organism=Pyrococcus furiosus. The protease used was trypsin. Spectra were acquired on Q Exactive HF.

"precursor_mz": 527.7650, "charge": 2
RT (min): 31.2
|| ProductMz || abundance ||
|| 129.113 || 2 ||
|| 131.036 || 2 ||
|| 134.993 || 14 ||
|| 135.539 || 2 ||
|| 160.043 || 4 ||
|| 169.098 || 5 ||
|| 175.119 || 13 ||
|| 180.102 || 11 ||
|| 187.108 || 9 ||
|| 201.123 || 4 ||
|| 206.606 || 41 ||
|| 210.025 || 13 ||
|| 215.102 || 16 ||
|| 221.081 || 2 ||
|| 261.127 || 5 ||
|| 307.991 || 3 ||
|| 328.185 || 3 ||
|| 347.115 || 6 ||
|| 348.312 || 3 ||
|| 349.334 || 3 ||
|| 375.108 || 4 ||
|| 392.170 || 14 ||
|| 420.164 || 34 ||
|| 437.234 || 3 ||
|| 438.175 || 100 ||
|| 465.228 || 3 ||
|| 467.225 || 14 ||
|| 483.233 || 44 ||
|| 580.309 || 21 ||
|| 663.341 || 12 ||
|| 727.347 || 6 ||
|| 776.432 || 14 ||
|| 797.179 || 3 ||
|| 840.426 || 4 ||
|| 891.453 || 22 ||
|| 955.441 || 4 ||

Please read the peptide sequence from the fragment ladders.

In neutral form, the 2+ precursor at m/z 527.7650 has a mass of 1053.515 Da.

From a start of water plus a proton (19.018), the y ions read from the C-terminal end:
y1 175.119: +156.101 = R
y3 467.225: +292.106 = a gap that fits E + Y (order open)
y4 580.309: +113.084 = L/I
y5 727.347: +147.038 = M(+15.99)
y6 840.426: +113.079 = L/I
y7 955.441: +115.015 = D
How far from the last y ion to MH+? 99.08 = V

Stepping through the b ions from the N-terminus, beginning from a proton (1.007):
b2 215.102: +214.095 = a gap that fits D + V (order open)
b3 328.185: +113.083 = L/I

Reading, N- to C-terminus: VDLM[+15.9949]L<gap 292.106>R (unresolved stretches are given as masses). L is written for L/I.

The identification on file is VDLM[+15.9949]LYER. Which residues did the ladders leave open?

292.106 = YE (calculated 292.106)
Whole peptide: calculated 1053.516 Da, measured 1053.515.

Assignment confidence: high, 99%
Peaks accounted for:
175.119: y1
467.225: y3
580.309: y4
727.347: y5
840.426: y6
955.441: y7
215.102: b2
328.185: b3
663.341: y5-CH4SO
776.432: y6-CH4SO
891.453: y7-CH4SO
187.108: a2
129.113: immonium R